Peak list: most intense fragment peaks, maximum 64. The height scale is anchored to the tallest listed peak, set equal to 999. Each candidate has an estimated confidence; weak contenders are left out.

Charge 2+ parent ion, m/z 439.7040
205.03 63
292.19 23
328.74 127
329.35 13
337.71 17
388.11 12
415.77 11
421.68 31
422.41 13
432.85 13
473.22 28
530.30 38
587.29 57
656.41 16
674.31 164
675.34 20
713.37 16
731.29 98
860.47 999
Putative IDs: {"FGSGGPGGDK": "99%"}
Chemical formula: C37H55N11O14 | Precursor error: +0.5 ppm | Cleavages seen: 5 of 9 | Protein: Major ampullate spidroin 1B variant 1 (MaSp1B1, A0A8X6WIH2) | Residues: 189-198 | Neutral mass: 877.393 Da | Residues whose order the peaks leave open: P6-K10
Marked peaks:
y8 674.31
y8-H2O++ 328.74
y9 731.29
b2 205.03
y7 587.29
y6 530.30
y5 473.22
b3 292.19
y8 M+1 675.34
b5-H2O 388.11

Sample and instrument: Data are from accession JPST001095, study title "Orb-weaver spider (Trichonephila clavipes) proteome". Taxon: Trichonephila clavipes. Conditions of this sample: material: dragline silk. Digestion of the proteins employed trypsin. Spectra were acquired on LTQ Orbitrap. The fragment scans are low resolution (about ±0.5 m/z).